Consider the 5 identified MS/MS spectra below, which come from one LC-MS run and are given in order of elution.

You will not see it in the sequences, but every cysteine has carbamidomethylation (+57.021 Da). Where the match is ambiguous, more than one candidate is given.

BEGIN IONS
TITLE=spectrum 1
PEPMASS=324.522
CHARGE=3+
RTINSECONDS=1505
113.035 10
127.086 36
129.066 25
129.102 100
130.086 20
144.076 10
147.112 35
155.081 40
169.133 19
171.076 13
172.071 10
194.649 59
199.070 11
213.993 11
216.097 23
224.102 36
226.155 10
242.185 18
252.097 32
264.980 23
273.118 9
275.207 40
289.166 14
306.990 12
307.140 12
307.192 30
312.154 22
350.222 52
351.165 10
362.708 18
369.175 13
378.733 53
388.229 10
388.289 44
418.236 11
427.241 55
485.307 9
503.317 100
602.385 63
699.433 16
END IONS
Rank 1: TNGPVDLKK
Est. probability: 0.99
Lower-ranked matches: nothing close
Explained peaks: 147.112 = y1 | 275.207 = y2 | 388.289 = y3 | 194.649 = y3(2+) | 503.317 = y4 | 602.385 = y5 | 699.433 = y6 | 350.222 = y6(2+) | 378.733 = y7(2+) | 216.097 = b2 | 273.118 = b3 | 129.102 = y1-18 | 130.086 = y1-17 | 485.307 = y4-18 | 427.241 = y8-17(2+) | 199.070 = b2-17 | 127.086 = GP-28 internal | 144.076 = NG-28 internal | 155.081 = GP internal | 172.071 = NG internal | 242.185 = LK internal | 312.154 = PVD internal | 369.175 = GPVD internal

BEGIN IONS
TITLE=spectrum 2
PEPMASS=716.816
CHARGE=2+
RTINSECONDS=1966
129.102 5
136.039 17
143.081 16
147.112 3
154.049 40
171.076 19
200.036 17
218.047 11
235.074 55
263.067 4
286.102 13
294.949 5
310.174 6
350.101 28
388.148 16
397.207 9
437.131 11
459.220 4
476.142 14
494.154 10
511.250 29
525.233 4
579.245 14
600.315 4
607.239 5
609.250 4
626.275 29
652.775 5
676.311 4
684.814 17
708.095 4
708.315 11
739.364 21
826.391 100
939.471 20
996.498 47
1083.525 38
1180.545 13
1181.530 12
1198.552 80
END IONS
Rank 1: SM[Oxidation]DSGISLDNSYK
Est. probability: 0.99
Lower-ranked matches: nothing close
Explained peaks: 147.112 = y1 | 310.174 = y2 | 397.207 = y3 | 511.250 = y4 | 626.275 = y5 | 739.364 = y6 | 826.391 = y7 | 939.471 = y8 | 996.498 = y9 | 1083.525 = y10 | 1198.552 = y11 | 235.074 = b2 | 350.101 = b3 | 437.131 = b4 | 494.154 = b5 | 607.239 = b6 | 129.102 = y1-18 | 609.250 = y5-17 | 1180.545 = y11-18 | 1181.530 = y11-17 | 171.076 = b2-64 | 286.102 = b3-64 | 476.142 = b5-18 | 579.245 = a6 | 684.814 = precursor-64(2+) | 263.067 = M[Oxidation]D internal

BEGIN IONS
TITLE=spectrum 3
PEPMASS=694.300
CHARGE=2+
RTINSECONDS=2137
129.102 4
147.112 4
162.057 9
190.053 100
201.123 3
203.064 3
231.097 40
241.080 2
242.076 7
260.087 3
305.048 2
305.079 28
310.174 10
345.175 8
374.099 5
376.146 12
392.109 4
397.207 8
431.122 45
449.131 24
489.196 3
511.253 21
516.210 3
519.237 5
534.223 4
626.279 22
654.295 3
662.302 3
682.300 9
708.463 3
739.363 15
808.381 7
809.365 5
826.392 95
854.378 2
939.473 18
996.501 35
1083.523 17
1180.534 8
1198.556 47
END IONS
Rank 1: [Acetyl]-M[Oxidation]DSGISLDNSYK
Est. probability: 0.90
Lower-ranked matches: nothing close
Explained peaks: 147.112 = y1 | 310.174 = y2 | 397.207 = y3 | 511.253 = y4 | 626.279 = y5 | 739.363 = y6 | 826.392 = y7 | 939.473 = y8 | 996.501 = y9 | 1083.523 = y10 | 1198.556 = y11 | 190.053 = b1 | 305.079 = b2 | 392.109 = b3 | 449.131 = b4 | 129.102 = y1-18 | 808.381 = y7-18 | 809.365 = y7-17 | 1180.534 = y11-18 | 241.080 = b2-64 | 374.099 = b3-18 | 431.122 = b4-18 | 162.057 = a1 | 662.302 = precursor-64(2+) | 201.123 = IS internal | 203.064 = DS internal | 242.076 = DSG-18 internal | 260.087 = DSG internal | 345.175 = SGIS internal

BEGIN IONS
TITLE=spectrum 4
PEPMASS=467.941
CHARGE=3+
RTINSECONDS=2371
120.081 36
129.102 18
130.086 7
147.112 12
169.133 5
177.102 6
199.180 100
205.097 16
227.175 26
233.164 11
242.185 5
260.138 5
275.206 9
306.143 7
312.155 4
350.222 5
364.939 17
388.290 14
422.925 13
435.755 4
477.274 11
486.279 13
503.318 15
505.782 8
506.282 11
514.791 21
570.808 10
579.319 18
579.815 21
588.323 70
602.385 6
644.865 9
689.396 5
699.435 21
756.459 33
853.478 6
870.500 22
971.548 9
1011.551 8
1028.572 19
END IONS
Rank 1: IIFGTNGPVDLKK
Est. probability: 0.99
Lower-ranked matches: nothing close
Explained peaks: 147.112 = y1 | 275.206 = y2 | 388.290 = y3 | 503.318 = y4 | 602.385 = y5 | 699.435 = y6 | 350.222 = y6(2+) | 756.459 = y7 | 870.500 = y8 | 435.755 = y8(2+) | 971.548 = y9 | 486.279 = y9(2+) | 1028.572 = y10 | 514.791 = y10(2+) | 588.323 = y11(2+) | 644.865 = y12(2+) | 227.175 = b2 | 129.102 = y1-18 | 130.086 = y1-17 | 853.478 = y8-17 | 477.274 = y9-18(2+) | 1011.551 = y10-17 | 505.782 = y10-18(2+) | 579.319 = y11-18(2+) | 579.815 = y11-17(2+) | 199.180 = a2 | 177.102 = FG-28 internal | 205.097 = FG internal | 242.185 = LK internal | 306.143 = FGT internal | 312.155 = PVD internal | 120.081 = Imm-F

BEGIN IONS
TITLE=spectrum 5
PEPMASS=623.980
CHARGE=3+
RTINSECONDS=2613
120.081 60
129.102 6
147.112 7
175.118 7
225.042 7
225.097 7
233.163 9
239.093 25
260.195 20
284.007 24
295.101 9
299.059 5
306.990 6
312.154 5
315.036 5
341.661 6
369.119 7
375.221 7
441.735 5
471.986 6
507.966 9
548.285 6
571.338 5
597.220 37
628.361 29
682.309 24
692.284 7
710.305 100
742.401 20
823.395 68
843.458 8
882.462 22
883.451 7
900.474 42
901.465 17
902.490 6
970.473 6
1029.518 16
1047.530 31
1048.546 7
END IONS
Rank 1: SHGEEGIIFGTNGPVDLK
Est. probability: 0.99
Lower-ranked matches: nothing close
Explained peaks: 147.112 = y1 | 260.195 = y2 | 375.221 = y3 | 571.338 = y5 | 628.361 = y6 | 742.401 = y7 | 843.458 = y8 | 900.474 = y9 | 1047.530 = y10 | 225.097 = b2 | 597.220 = b6 | 710.305 = b7 | 823.395 = b8 | 970.473 = b9 | 129.102 = y1-18 | 882.462 = y9-18 | 883.451 = y9-17 | 441.735 = y9-18(2+) | 1029.518 = y10-18 | 692.284 = b7-18 | 682.309 = a7 | 312.154 = PVD internal | 120.081 = Imm-F

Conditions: Organism(s): Homo sapiens. Fragmentation mode: HCD.